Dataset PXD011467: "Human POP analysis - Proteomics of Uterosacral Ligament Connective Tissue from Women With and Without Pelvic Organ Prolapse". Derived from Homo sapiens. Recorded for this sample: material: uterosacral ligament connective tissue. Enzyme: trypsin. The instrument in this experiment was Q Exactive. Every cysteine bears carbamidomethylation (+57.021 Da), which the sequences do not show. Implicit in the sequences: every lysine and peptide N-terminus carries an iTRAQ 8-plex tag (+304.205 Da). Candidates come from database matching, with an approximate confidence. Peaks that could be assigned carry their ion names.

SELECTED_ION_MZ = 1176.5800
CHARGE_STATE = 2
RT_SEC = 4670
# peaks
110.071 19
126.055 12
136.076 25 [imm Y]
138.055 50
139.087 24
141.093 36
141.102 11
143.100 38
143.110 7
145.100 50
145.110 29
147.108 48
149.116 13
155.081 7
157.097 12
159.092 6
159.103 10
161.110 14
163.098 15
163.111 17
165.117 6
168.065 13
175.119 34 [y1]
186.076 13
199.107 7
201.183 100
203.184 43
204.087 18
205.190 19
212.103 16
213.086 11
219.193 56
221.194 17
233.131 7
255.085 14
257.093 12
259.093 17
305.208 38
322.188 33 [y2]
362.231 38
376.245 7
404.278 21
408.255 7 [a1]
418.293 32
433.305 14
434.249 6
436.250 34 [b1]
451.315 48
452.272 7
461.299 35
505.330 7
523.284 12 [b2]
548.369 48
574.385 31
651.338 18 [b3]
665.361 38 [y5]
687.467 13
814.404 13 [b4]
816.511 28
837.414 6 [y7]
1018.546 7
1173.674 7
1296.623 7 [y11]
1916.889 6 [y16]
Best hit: MSQYLESMQIGDTIEFR
Assignment confidence: 99%
Elemental formula: C95[13C]7H162N25[15N]O33S2
Calculated monoisotopic mass: 2351.1444 Da
Precursor mass error: +0.4 ppm
Intensity explained: 17%
Bond coverage: 9 of 16
Residues whose order the peaks leave open: L5-E6, S7-I10, G11-D12, T13-E15